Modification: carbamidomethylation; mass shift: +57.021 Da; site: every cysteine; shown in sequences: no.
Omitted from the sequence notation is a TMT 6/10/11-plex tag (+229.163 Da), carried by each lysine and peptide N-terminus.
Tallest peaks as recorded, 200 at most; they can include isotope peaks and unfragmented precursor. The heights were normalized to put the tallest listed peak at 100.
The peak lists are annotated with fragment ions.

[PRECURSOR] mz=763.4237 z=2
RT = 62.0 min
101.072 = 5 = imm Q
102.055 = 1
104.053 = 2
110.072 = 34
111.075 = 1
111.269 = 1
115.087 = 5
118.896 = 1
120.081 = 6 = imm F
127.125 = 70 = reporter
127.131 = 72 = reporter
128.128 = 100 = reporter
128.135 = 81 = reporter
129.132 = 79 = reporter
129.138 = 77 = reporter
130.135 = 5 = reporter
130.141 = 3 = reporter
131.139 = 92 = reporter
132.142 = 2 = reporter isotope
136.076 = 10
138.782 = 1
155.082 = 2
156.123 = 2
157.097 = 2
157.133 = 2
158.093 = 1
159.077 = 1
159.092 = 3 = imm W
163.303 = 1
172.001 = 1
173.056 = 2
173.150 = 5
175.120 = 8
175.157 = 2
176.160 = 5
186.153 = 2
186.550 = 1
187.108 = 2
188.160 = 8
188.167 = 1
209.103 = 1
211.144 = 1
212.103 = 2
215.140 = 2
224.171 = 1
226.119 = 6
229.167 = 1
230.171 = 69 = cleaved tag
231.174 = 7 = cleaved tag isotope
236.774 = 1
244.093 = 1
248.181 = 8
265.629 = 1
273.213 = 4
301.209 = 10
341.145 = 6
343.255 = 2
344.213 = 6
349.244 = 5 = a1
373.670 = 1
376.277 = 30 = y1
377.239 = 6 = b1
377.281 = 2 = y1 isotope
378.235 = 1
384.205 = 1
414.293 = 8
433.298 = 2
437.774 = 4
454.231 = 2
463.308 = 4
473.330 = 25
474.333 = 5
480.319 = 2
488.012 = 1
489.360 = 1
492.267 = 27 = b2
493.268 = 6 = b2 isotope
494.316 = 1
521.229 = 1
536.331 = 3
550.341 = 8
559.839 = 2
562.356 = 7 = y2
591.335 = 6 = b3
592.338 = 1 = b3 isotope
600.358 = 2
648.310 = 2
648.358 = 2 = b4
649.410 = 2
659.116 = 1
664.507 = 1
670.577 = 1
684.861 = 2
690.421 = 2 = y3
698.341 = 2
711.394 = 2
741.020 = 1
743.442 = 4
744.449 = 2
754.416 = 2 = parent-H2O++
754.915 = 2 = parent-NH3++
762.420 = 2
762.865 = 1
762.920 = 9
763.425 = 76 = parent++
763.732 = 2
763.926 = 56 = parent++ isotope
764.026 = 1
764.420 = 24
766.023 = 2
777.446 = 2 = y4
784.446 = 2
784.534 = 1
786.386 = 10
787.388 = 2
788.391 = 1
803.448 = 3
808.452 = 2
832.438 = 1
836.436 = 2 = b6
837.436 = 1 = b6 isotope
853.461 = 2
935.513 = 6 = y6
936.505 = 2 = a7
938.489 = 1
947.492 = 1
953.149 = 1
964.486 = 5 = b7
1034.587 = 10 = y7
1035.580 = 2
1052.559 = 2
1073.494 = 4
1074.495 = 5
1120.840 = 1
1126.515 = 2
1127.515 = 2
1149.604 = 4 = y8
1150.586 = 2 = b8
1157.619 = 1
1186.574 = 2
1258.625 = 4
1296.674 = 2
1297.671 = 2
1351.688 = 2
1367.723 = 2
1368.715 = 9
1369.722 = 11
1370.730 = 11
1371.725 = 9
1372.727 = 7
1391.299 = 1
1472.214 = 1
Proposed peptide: FDVGTSQWK (prob. 99%)
Molecular formula: C65[13C]8H110N14[15N]2O19; Matched intensity: 70%; Bonds covered: 8 of 8; Taxon: Oreochromis niloticus; Order not shown by the fragments: none

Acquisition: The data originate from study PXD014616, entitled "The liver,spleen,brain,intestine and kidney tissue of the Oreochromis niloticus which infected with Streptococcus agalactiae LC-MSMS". The sample analysed here came from Oreochromis niloticus niloticus. Digested with trypsin. Instrument: Q Exactive; fragmentation: HCD.